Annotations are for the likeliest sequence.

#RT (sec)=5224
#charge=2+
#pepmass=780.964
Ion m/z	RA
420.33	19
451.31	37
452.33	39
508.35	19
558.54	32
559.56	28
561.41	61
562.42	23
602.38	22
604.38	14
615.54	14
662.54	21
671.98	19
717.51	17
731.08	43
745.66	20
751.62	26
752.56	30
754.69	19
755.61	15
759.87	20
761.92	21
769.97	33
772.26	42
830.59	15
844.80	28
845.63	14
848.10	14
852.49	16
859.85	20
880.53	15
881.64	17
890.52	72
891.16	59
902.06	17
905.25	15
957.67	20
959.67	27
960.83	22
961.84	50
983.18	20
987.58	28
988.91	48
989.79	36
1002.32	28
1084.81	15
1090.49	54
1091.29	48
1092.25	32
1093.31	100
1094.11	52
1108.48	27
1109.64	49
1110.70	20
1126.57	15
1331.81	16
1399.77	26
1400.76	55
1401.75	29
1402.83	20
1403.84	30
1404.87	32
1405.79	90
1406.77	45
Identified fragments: 602.38 y5, 604.38 b3, 717.51 b4, 772.26 prec-H2O 2+, 830.59 b5, 957.67 y8, 959.67 b6
Best match: (tmtpro)-GLELLENSLLR - probable
Modified residues: a TMTpro tag on the N-terminus
Chemical formula: C63[13C]7H122N16[15N]2O21
Bond coverage: 4 of 10
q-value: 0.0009
Protein: Glomulin (GLMN, Q92990)
Species: Homo sapiens
Order taken from the database: G1-E3, N7-R11

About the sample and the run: The origin of the sample is Homo sapiens. The sample: strain: HEK293T; material: cultured cells; extract: AHA-labelled newly synthesized proteins, streptavidin enrichment. Digestion was done with trypsin. Instrument: Orbitrap Fusion Lumos, CID. MS2 resolution: low (0.5 m/z tolerance).